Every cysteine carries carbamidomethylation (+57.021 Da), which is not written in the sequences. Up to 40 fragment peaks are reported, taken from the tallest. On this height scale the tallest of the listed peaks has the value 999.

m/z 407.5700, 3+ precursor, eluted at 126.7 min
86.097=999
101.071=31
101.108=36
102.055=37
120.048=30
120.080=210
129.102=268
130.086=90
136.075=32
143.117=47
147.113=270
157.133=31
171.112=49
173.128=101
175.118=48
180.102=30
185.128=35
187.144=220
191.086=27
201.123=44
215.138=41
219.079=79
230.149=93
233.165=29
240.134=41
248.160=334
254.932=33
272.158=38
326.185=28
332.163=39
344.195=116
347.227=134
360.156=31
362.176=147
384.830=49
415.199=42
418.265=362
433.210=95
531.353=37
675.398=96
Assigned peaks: immonium L/I (86.10), immonium K (101.11), y1-H2O (129.10), y1-NH3 (130.09), int LG-CO (143.12), y1 (147.11), int AL-CO (157.13), int LG (171.11), int AL (185.13), a2 (187.14), int M(+15.99)A-CO (191.09), y4-NH3++ (201.12), b2 (215.14), int M(+15.99)A (219.08), y2-H2O (230.15), y2 (248.16), int SLA (272.16), int LM(+15.99)A (332.16), y3 (347.23), b3 (362.18), b4-H2O (415.20), y4 (418.27), b4 (433.21), y5 (531.35), y7 (675.40)
Match: TLM(+15.99)ALGSLAVTK, probability 0.99
PTMs: oxidation on M3 | Molecular formula: C53H97N13O17S | Calculated mass: 1219.6846 Da | Precursor error: +2.9 ppm | Share of listed intensity explained: 81% | Source protein: Transgelin (TAGLN, Q01995) | Protein positions: 129-140 | Species: Homo sapiens | Measured neutral mass: 1219.688 Da | Order not fixed by the main ion series: T1-L2, G6-S7

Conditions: Organism(s): Homo sapiens. Sample details: material: saphenous vein tissue; clinical group: varicose vein; extract: 0.5 M NaCl extract. Digestion protease: trypsin. For these spectra the fragmentation method was HCD.